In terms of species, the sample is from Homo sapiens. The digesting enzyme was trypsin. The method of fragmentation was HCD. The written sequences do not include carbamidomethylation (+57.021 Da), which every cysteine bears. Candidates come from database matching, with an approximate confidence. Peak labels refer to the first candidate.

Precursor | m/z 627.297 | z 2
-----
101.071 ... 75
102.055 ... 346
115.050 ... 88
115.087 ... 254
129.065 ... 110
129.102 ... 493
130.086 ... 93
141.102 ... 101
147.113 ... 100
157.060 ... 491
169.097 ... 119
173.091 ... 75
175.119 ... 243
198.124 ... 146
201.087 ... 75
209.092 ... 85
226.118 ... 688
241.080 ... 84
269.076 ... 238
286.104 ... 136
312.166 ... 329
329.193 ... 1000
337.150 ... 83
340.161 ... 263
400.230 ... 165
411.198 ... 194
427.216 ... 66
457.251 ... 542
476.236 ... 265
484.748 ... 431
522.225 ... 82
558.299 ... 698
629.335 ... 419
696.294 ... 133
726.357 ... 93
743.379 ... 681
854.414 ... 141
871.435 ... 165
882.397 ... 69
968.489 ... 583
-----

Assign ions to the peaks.
101.071 is imm. Q | 102.055 is imm. E | 129.065 is a1 | 141.102 is AP-CO internal | 157.060 is b1 | 169.097 is AP internal | 173.091 is AT internal | 175.119 is y1 | 198.124 is PQ-CO internal | 226.118 is PQ internal | 269.076 is b2-NH3 | 286.104 is b2 | 312.166 is y3-NH3 | 329.193 is y3 | 340.161 is PQN internal | 400.230 is y4 | 411.198 is PQNA internal | 427.216 is y9-H2O++ | 457.251 is y5 | 476.236 is y10-NH3++ | 484.748 is y10++ | 558.299 is y6 | 629.335 is y7 | 696.294 is b6 | 726.357 is y8-NH3 | 743.379 is y8 | 854.414 is y9-NH3 | 871.435 is y9 | 968.489 is y10

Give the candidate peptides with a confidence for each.
1. [+42.0106]-NEPQNATGAPGR, 0.99